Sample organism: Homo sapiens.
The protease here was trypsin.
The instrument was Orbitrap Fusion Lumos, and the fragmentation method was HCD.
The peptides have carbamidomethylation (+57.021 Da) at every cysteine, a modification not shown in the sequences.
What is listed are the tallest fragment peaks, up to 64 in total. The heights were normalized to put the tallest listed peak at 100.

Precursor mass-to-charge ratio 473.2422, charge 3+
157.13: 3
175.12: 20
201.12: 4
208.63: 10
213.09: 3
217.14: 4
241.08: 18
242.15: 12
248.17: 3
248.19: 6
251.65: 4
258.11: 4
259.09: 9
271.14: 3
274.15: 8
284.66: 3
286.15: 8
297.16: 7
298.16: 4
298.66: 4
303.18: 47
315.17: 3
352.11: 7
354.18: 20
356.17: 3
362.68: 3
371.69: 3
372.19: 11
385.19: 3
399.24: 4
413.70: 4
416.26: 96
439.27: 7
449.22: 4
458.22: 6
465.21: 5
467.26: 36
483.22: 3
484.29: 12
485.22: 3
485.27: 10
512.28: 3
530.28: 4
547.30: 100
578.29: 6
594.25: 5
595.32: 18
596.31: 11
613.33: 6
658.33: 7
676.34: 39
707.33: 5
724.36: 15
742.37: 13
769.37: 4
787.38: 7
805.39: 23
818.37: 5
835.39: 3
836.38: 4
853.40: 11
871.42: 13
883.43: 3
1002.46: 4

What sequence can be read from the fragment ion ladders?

The precursor sits at m/z 473.2422 with charge 3+, so the neutral mass is 1416.705 Da.

y-ion series, C-terminus onward, starting at 19.018 (water plus a proton):
y1 175.12: +156.10 = R
y2 303.18: +128.06 = Q
y3 416.26: +113.08 = L/I
y4 547.30: +131.04 = M
y5 676.34: +129.04 = E
y6 805.39: +129.05 = E
The whole peptide (MH+) lies 612.32 above the last y ion, matching unidentified residues

b ions read from the N-terminal end; the starting point is a proton (1.007):
b? 372.19: +371.18 = unidentified residues
b? 485.27: +113.08 = L/I
b? 613.33: +128.06 = Q
b? 742.37: +129.04 = E
b? 871.42: +129.05 = E
b? 1002.46: +131.04 = M
What remains between the final b ion and the whole peptide (MH+, less water)? 397.24 = unidentified residues

These steps get as far as [371.18 Da]LQEEMLQR, leaving the gaps open. Leu and Ile weigh the same, so both are written L.

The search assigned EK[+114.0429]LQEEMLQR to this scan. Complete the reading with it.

Gap 371.18 -> EK[+114.0429] (371.180)
Its calculated mass is 1416.703 Da, and the precursor gives 1416.705.

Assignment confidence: confident
What each peak is:
ion	m/z
y_1	175.12
y_3^2	208.63
int. EE-H2O	241.08
int. LQ	242.15
int. QE	258.11
int. EE	259.09
y_4^2	274.15
y_2-NH3	286.15
b_4-H2O^2	298.16
b_4-NH3^2	298.66
y_2	303.18
b_2-H2O	354.18
b_5-H2O^2	362.68
b_5^2	371.69
b_2	372.19
y_3-NH3	399.24
y_3	416.26
y_7-H2O^2	458.22
b_3-H2O	467.26
int. K[+114.0429]LQ	484.29
b_3	485.27
y_4-NH3	530.28
y_4	547.30
b_4-H2O	595.32
b_4-NH3	596.31
b_4	613.33
y_5-H2O	658.33
y_5	676.34
b_5-H2O	724.36
b_5	742.37
y_6-H2O	787.38
y_6	805.39
b_6-H2O	853.40
b_6	871.42
b_7	1002.46